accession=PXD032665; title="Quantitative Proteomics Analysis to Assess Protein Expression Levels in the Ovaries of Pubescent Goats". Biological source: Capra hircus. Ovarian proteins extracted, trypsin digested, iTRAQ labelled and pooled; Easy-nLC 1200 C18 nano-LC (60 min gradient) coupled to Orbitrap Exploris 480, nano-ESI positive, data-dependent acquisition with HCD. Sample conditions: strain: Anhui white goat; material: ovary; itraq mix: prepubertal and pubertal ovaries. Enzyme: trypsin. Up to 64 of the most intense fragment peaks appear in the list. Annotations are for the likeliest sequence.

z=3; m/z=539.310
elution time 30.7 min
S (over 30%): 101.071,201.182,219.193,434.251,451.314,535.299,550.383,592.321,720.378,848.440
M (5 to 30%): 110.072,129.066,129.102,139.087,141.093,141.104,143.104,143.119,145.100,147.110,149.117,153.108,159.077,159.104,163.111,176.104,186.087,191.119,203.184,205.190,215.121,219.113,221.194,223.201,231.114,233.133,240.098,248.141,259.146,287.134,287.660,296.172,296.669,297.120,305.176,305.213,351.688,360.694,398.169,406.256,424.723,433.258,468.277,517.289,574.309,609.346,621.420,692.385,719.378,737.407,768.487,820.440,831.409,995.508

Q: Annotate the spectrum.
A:
y1 +K(itraq8)	451.314
y2 +V	550.383
y3 +A	621.420
y4 +F	768.487
b1 +(itraq8)-E	434.251
b2 +T	535.299
b3 +G	592.321
b4 +Q	720.378
b5 +Q	848.440
b6 +F	995.508
b2-H2O	517.289
b3-H2O	574.309
b5-NH3	831.409
a1	406.256
a4	692.385
a5	820.440
TG internal	159.077
GQ internal	186.087
FA internal	219.113
TGQ internal	287.134
imm Q	101.071
cleaved tag	305.213

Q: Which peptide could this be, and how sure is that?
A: (itraq8)-ETGQQFAVK(itraq8) [99%]

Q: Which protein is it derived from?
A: Peripheral plasma membrane protein CASK (CASK, A0A452EQX2), residues 33 to 41 (other genes whose proteins hold it: 1).